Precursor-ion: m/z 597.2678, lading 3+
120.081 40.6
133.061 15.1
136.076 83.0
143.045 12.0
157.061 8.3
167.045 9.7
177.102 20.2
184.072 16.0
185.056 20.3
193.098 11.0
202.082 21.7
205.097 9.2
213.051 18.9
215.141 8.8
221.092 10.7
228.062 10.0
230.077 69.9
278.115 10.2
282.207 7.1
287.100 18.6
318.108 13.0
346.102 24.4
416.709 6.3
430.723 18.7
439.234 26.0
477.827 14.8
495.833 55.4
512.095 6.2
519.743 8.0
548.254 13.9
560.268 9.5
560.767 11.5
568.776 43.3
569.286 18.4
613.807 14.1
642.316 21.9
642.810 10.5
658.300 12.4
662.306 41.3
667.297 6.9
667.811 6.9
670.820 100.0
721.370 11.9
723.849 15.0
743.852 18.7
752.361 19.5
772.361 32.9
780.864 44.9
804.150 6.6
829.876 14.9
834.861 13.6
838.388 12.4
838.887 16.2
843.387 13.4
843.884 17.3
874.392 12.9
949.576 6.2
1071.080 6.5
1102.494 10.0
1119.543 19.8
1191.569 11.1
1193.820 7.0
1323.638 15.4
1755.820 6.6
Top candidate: NDGYGFGSDRFGRDLN
ID confidence: 99%
Error: -0.0 ppm | Share of listed intensity explained: 62% | Cleavages seen: 9 of 15 | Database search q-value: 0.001 | Residues whose order the peaks leave open: G7-D9, F11-L15
Peak assignments: 133.061 y1 | 721.370 y6 | 439.234 y7^2+ | 568.776 y10^2+ | 642.316 y11^2+ | 670.820 y12^2+ | 752.361 y13^2+ | 780.864 y14^2+ | 838.388 y15^2+ | 230.077 b2 | 287.100 b3 | 430.723 y7-NH3^2+ | 560.268 y10-NH3^2+ | 662.306 y12-NH3^2+ | 743.852 y13-NH3^2+ | 772.361 y14-NH3^2+ | 829.876 y15-NH3^2+ | 213.051 b2-NH3 | 202.082 a2 | 177.102 int(GF-CO) | 193.098 int(GY-CO) | 205.097 int(GF) | 221.092 int(GY) | 278.115 int(GYG) | 120.081 immonium F | 136.076 immonium Y | 560.767 y10-NH3^2+ isotope | 838.887 y15^2+ isotope

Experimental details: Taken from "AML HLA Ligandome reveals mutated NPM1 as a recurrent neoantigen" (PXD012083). Taxonomy: Homo sapiens. Sample conditions: material: peripheral blood mononuclear cells; clinical group: acute myeloid leukemia; extract: HLA-bound peptides (immunoprecipitation). The analysis was done without digesting the sample with a protease. The fragments were produced by HCD.